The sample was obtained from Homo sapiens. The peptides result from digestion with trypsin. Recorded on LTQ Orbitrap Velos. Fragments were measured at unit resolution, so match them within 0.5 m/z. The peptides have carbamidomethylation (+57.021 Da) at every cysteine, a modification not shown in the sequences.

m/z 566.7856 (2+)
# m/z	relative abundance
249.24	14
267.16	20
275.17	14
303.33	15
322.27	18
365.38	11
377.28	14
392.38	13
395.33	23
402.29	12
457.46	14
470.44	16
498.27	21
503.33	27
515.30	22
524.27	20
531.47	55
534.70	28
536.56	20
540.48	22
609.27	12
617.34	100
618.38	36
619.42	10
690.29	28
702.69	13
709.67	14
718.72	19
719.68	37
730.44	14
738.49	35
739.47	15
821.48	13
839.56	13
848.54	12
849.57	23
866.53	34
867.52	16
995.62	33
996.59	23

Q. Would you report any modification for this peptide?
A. Negative.

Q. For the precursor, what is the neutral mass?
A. Evaluating 2 × (m/z − 1.00728) gives 1131.557 Da.

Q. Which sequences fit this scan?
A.
1. HEQTLETFK (prob. 0.99)

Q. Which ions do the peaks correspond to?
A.
y4 524.27
y6 738.49
y7 866.53
y8 995.62
y8++ 498.27
b2 267.16
b5 609.27
b7 839.56
y7-H2O 848.54
y7-NH3 849.57
b2-H2O 249.24
b7-H2O 821.48
b3-H2O or y3-H2O 377.28
y3 or b3 395.33
y6 isotope 739.47
y7 isotope 867.52
y8 isotope 996.59

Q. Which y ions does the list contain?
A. y4, y6, y7 and y8.